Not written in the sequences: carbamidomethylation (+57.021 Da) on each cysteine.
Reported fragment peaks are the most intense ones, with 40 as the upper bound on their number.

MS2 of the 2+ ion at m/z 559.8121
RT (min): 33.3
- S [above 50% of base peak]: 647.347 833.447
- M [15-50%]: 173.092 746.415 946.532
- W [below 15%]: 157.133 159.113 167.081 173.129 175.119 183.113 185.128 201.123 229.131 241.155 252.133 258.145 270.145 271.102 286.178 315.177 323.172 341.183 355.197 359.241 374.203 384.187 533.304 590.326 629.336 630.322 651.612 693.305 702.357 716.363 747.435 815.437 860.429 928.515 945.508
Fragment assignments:
175.119  y1
359.241  y3
533.304  y5
590.326  y6
647.347  y7
746.415  y8
833.447  y9
946.532  y10
173.092  b2
286.178  b3
229.131  y2-NH3
629.336  y7-H2O
630.322  y7-NH3
815.437  y9-H2O
928.515  y10-H2O
355.197  b4-H2O
157.133  int AL-CO
173.129  int LS-CO
183.113  int LS-H2O
185.128  int AL
201.123  int LS
Proposed peptide: TALSVGGSSIAR (prob. 0.99)
Modified residues: none
Calculated mass: 1117.6091 Da
Matched intensity: 87%
Precursor neutral mass: 1117.610 Da
Residues the ladder does not order: T1-A2, I10-A11

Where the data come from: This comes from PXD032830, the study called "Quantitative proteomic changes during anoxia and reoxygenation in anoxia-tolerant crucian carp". The study asks how the proteome of the anoxia-tolerant crucian carp responds to anoxia and reoxygenation. Brain, heart and liver from fish kept in normoxia, five days of anoxia, or five days of anoxia plus one day of reoxygenation (six fish per group) were analysed by label-free proteomics. Recorded for this sample: organism: Carassius carassius. enzyme=trypsin. Spectra from Q Exactive.